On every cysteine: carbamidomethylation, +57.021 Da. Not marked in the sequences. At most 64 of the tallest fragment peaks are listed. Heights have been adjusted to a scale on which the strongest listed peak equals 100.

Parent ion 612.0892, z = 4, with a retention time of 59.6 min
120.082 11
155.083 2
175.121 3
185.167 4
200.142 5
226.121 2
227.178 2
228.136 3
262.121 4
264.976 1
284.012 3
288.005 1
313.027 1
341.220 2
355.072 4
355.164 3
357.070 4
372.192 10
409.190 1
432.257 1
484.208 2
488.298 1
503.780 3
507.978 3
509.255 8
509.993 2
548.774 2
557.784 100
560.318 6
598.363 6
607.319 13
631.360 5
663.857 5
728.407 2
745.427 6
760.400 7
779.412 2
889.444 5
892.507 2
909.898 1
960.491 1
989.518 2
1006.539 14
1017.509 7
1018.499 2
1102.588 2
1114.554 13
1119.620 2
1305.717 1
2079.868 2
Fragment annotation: 120.082: immonium F | 155.083: int(PG) | 175.121: y1 | 200.142: a2 | 226.121: int(PGA) | 227.178: int(IL) | 228.136: b2 | 262.121: int(FN) | 341.220: int(NIL) | 355.164: int(PGAE) | 372.192: y10(3+) | 409.190: int(FFN) | 432.257: y3 | 484.208: int(PGAEE) | 503.780: b8(2+) | 509.255: y9(2+) | 548.774: y10-H2O(2+) | 557.784: y10(2+) | 560.318: y4 | 598.363: b5 | 607.319: y11(2+) | 631.360: y5 | 663.857: y12(2+) | 728.407: b6-NH3 | 745.427: b6 | 760.400: y6 | 889.444: y7 | 892.507: b7 | 960.491: y8 | 989.518: b8-NH3 | 1006.539: b8 | 1017.509: y9 | 1102.588: b9-NH3 | 1114.554: y10 | 1119.620: b9
Matches:
1) NLKEIFFNILVPGAEEAQKER | 99%
Modifications: none
Chemical formula: C111H177N29O33
Theoretical neutral mass: 2444.3064 Da
Precursor error: +8.7 ppm
Intensity explained: 89%
Cleavages seen: 16 of 20
Protein: Protein OS-9 (OS9, Q13438)
Protein positions: 617-637
Taxon: Homo sapiens
Observed mass: 2444.328 Da

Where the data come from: Derived from Homo sapiens. The peptides result from digestion with trypsin. For these spectra the fragmentation method was HCD.